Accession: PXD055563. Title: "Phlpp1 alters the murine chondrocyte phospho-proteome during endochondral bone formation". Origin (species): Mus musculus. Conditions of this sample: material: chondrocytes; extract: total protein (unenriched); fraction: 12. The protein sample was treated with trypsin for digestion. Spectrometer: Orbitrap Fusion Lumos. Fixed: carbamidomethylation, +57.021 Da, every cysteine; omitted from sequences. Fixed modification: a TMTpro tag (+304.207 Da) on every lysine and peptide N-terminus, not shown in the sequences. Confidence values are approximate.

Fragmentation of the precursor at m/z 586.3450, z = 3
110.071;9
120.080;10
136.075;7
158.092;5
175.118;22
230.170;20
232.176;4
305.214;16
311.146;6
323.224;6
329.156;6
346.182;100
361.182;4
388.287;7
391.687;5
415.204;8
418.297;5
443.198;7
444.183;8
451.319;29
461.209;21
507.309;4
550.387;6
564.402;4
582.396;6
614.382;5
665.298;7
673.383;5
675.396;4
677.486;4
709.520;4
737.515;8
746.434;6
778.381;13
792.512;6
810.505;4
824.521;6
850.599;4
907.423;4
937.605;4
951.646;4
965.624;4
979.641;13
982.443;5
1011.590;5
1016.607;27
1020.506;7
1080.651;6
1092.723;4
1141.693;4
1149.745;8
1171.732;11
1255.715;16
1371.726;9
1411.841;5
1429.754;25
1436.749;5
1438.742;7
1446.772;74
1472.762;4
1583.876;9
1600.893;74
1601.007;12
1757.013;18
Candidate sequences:
1) KLEIGFN(deam)GNR | 0.99
Modifications: deamidation on N7 | Calculated mass: 1756.0129 Da | Precursor mass error: +0.2 ppm | Bond coverage: 8 of 9 | From protein: Transmembrane 9 superfamily member 3 (Tm9sf3, Q9ET30) | Organism: Mus musculus | Observed mass: 1756.013 Da
Ions assigned: 120.080 = imm(F); 158.092 = y(1)-NH3; 175.118 = y(1); 305.214 = cleaved tag; 329.156 = y(3)-NH3; 346.182 = y(3); 443.198 = y(4)-H2O; 444.183 = y(4)-NH3; 461.209 = y(4); 665.298 = y(6); 709.520 = a(1); 737.515 = b(1); 778.381 = y(7); 850.599 = b(2); 907.423 = y(8); 951.646 = a(3); 979.641 = b(3); 1020.506 = y(9); 1092.723 = b(4); 1149.745 = b(5); 1411.841 = b(7); 1757.013 = p